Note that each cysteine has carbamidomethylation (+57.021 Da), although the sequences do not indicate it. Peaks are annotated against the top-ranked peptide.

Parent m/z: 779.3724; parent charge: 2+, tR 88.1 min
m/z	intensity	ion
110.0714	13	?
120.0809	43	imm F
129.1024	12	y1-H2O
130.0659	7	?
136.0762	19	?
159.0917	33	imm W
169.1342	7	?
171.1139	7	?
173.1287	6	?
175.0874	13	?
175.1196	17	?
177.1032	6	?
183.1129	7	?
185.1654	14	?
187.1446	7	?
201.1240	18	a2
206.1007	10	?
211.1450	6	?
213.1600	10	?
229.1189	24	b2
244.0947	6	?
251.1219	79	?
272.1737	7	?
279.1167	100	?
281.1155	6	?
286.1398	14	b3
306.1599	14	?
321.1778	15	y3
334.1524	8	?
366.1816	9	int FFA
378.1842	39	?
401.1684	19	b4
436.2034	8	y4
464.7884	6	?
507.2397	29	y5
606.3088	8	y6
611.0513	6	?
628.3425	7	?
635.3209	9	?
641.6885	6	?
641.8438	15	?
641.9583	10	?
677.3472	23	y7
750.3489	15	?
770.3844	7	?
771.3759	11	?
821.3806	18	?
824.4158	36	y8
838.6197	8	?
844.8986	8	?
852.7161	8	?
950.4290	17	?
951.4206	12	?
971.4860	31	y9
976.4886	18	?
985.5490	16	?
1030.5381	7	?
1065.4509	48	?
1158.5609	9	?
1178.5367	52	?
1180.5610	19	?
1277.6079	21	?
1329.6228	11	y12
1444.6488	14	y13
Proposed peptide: IDGDWFFAVADSSK
Chance of being right: 99%
Mods: none; Calculated monoisotopic mass: 1556.7147 Da; Error: +10.0 ppm; Matched intensity: 31%; Species: Mus musculus; Precursor neutral mass: 1556.730 Da
Apparently also in the isolation window: MFVLDEADEMLSR/2 at m/z 778.35, with y1 175.1196, b2 279.1167, b3 378.1842, y5 635.3209, y6 750.3489, y7 821.3806, y8 950.4290, y9 1065.4509, y10 1178.5367, y11 1277.6079

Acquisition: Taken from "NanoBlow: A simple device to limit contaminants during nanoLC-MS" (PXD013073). Sample origin: Mus musculus. Peptides were produced with trypsin as the protease. Acquisition: HCD on Q Exactive.